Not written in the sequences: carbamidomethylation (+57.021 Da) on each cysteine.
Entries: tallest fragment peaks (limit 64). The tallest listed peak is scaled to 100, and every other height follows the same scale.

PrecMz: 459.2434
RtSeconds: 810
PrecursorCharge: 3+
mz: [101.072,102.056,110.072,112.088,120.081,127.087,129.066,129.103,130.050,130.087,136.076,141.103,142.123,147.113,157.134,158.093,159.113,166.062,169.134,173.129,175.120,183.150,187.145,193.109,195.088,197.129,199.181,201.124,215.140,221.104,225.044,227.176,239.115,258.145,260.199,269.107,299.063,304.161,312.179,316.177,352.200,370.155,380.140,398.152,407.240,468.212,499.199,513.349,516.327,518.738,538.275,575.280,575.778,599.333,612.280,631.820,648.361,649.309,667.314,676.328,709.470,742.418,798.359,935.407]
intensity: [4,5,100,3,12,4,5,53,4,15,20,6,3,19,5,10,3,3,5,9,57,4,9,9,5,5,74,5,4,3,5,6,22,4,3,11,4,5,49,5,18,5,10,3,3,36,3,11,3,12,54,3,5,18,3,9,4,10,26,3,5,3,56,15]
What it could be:
- LILTHMEPEHR [0.99]
Modifications: none
Mass error: +0.4 ppm
Explained intensity: 68%
Bonds covered: 9 of 10
Observed mass: 1374.708 Da
Order taken from the database: P8-E9
Explained peaks: {"E immonium": 102.056, "H immonium": 110.072, "R-NH3 immonium": 112.088, "y1-NH3": 158.093, "y1": 175.120, "int(LT-CO)": 187.145, "int(LT-H2O)": 197.129, "a2": 199.181, "int(LT)": 215.140, "int(TH-H2O)": 221.104, "b2": 227.176, "int(TH)": 239.115, "int(HM)": 269.107, "y2": 312.179, "int(LTH)": 352.200, "int(THM)": 370.155, "int(HME-H2O)": 380.140, "int(HME)": 398.152, "y7 2+": 468.212, "int(THME)": 499.199, "y8 2+": 518.738, "y4": 538.275, "y9 2+": 575.280, "y9 2+ 13C": 575.778, "y10 2+": 631.820, "y5-H2O": 649.309, "y5": 667.314, "y6": 798.359}

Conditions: Origin (species): Homo sapiens. Conditions of this sample: strain: HUVEC (primary human umbilical vein endothelial cells); material: endothelial cells; extract: cytoplasmic protein fraction; treatment: untreated control; method: Q Exactive, data-dependent acquisition, label-free. Protease used: trypsin. Peptides were fragmented with HCD.